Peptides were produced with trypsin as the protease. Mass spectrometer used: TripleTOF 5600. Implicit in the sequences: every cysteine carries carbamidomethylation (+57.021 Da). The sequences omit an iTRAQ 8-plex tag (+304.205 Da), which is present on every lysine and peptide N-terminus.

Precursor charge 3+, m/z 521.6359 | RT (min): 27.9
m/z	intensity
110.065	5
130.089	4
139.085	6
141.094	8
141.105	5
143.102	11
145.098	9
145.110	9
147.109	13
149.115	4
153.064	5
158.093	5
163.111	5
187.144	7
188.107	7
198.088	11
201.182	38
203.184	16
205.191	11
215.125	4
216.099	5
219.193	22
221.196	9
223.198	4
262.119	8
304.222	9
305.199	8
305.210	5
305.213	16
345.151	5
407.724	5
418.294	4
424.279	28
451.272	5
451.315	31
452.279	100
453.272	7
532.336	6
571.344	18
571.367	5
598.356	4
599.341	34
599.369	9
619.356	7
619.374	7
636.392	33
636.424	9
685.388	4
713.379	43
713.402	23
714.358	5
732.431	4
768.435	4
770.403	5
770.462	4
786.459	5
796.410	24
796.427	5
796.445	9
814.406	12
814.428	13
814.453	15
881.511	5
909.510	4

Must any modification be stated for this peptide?
Modifications to report: none.

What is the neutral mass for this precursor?
It comes to 1561.886 Da, via (m/z − 1.00728) × 3.

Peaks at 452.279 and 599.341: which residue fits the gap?
The gap equals 147.062 and corresponds to phenylalanine (F), which has a residue mass of 147.068.

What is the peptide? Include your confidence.
- FFNTLNAK	99%

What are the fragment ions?
452.279	b(1)
599.341	b(2)
636.392	y(3)
451.315	y(1)
424.279	a(1)
713.402	b(3)
571.344	a(2)
814.428	b(4)
619.374	y(3)-NH3
305.210	tag ion
796.427	b(4)-H2O
685.388	a(3)
732.431	y(4)-NH3
909.510	b(5)-H2O

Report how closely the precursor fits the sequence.
The calculated m/z is 521.6432, so the error is -14.0 ppm.